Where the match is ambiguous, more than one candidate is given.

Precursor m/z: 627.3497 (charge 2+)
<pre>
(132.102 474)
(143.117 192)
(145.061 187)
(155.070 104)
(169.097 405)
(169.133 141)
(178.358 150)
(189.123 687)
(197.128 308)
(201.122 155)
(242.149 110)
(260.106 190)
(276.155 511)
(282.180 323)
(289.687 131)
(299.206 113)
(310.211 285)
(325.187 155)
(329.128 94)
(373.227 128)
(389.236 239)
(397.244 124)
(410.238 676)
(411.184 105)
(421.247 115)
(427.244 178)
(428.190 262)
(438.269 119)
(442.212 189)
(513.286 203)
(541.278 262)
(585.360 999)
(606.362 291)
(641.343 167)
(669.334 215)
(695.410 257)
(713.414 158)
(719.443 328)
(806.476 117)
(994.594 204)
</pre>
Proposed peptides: {"CGVPAIQPVLSGL": "confident"}
Molecular formula: C56H96N14O16S
Calculated monoisotopic mass: 1252.6849 Da
Share of listed intensity explained: 81%
Cleavages seen: 8 of 12
Residues whose order the peaks leave open: C1-V3, P4-A5, P8-V9
Labelled peaks:
y1	132.102
internal SG	145.061
internal PA	169.097
internal VP-CO	169.133
y2	189.123
internal VP	197.128
internal LS	201.122
internal IQ	242.149
b3	260.106
y3	276.155
internal PAI	282.180
internal PVL	310.211
internal QPV	325.187
y4	389.236
internal PVLS	397.244
internal PAIQ	410.238
b5	428.190
internal IQPV	438.269
a6	513.286
b6	541.278
y6	585.360
internal PAIQPV	606.362
a7	641.343
b7	669.334
y7-H2O	695.410
y7	713.414
y10	994.594

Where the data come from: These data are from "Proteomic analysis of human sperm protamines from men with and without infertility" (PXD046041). The origin of the sample is Homo sapiens. Recorded for this sample: material: sperm; extract: acid-extracted protamines, gel bands of protamine 1 and 2. Cleaved with chymotrypsin. The measurements were made on Orbitrap Fusion Lumos.